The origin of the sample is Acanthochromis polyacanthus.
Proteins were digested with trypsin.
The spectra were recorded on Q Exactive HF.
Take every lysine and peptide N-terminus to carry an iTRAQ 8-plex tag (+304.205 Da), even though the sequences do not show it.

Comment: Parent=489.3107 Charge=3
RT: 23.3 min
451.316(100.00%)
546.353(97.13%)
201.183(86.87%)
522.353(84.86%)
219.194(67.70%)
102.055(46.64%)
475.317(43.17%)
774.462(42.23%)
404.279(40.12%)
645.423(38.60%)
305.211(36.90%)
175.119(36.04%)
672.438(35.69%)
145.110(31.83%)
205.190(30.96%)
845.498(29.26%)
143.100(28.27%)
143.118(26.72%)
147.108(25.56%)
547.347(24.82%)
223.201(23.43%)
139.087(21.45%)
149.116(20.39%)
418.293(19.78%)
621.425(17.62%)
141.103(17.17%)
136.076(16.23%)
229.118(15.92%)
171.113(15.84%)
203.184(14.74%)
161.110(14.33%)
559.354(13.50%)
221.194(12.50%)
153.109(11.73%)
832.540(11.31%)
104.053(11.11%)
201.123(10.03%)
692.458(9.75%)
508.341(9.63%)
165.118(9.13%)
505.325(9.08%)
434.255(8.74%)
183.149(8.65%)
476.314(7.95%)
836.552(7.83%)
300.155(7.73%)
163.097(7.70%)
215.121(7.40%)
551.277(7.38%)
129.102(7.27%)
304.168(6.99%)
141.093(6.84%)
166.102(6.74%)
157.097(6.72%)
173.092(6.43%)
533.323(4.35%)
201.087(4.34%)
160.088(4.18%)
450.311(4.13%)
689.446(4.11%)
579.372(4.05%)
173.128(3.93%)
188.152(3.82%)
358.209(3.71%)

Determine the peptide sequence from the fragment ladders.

A precursor at m/z 489.3107 with charge 3+ means a neutral mass of 1464.910 Da.

From the C-terminus, the y series, with water plus one proton (19.018) as its origin:
y1 451.316: +432.298 = K(+304.21)
y2 522.353: +71.037 = A
y3 621.425: +99.072 = V
y4 692.458: +71.033 = A
Subtracting the last y ion from MH+: 773.46 = a stretch of undetermined residues

b series, read from the N-terminus, starting from a proton (1.007):
b1 404.279: +403.272 = V with the terminal +304.21
b2 475.317: +71.038 = A
b3 546.353: +71.036 = A
b4 645.423: +99.070 = V
b5 774.462: +129.039 = E
b6 845.498: +71.036 = A
Interval from the last b ion to the full peptide (MH+ less H2O): 602.41 = a stretch of undetermined residues

The spectrum is assigned to VAAVEAVAK, calculated mass 1464.913 Da.

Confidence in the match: 99%
Labelled peaks: imm(E) (102.055) | internal AVE (300.155) | whole tag (305.211) | b_1+ (404.279) | y_1+ (451.316) | b_2+ (475.317) | y_2-NH3+ (505.325) | y_2+ (522.353) | b_3+ (546.353) | y_3+ (621.425) | b_4+ (645.423) | y_4+ (692.458) | b_5+ (774.462) | b_6+ (845.498)